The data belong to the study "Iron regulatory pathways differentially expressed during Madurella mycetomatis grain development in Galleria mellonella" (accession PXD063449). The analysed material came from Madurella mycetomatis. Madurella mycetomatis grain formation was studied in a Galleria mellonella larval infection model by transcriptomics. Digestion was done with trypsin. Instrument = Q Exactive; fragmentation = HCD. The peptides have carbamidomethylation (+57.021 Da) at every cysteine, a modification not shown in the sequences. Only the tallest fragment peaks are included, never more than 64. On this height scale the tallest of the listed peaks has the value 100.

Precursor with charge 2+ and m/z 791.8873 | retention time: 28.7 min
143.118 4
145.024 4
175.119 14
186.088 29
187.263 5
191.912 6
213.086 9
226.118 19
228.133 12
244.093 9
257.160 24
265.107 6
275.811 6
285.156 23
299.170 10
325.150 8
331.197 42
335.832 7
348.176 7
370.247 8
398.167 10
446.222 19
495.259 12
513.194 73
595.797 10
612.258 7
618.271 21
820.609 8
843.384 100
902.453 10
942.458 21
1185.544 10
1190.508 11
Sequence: GGAVLNEVPQGDDPSK (confident)
Elemental formula: C66H107N19O26 | Mass error: -2.2 ppm | Matched intensity: 76% | Bonds covered: 8 of 15 | Protein match: Protein YciI (MMYC01_201113, A0A175WGC9) | Taxon: Madurella mycetomatis | Peptide ends: one end was not made by the enzyme | Stretches of unproven order: G1-A3, N6-E7, P9-Q10, G11-D12, P14-K16
Labelled peaks: 186.088 (b3), 213.086 (internal-DP), 226.118 (internal-PQ), 228.133 (internal-LN), 244.093 (internal-NE), 257.160 (a4), 285.156 (b4), 331.197 (y3), 398.167 (internal-PQGD), 446.222 (y4), 495.259 (b6-NH3), 513.194 (internal-PQGDD), 618.271 (y6), 843.384 (y8), 942.458 (y9), 1185.544 (y11)